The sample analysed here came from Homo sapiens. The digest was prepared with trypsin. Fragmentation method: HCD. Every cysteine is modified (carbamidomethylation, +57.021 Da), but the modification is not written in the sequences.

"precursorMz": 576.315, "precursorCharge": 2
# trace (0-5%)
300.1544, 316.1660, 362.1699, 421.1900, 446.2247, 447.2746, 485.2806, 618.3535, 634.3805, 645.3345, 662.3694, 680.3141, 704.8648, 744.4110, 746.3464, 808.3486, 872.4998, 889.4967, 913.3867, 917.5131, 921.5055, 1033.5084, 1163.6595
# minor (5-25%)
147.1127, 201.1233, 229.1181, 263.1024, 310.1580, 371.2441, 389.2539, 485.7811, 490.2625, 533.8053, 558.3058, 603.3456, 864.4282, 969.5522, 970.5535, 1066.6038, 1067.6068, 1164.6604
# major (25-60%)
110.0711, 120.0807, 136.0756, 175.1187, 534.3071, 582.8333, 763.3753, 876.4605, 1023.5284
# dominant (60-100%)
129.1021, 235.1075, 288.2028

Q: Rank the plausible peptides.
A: KFICISDLR (confident, 99%)

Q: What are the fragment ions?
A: 175.1187 [y(1)]; 288.2028 [y(2)]; 490.2625 [y(4)]; 603.3456 [y(5)]; 763.3753 [y(6)]; 876.4605 [y(7)]; 1023.5284 [y(8)]; 389.2539 [b(3)]; 662.3694 [b(5)]; 864.4282 [b(7)]; 746.3464 [y(6)-NH3]; 371.2441 [b(3)-H2O]; 421.1900 [int(FIC)]; 120.0807 [imm(F)]

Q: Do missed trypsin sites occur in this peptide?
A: The count is 1, after K1.

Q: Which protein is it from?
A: Pre-mRNA-processing-splicing factor 8 (PRPF8, Q6P2Q9), residues 2113 to 2121.

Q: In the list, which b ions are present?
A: b3, b5 and b7.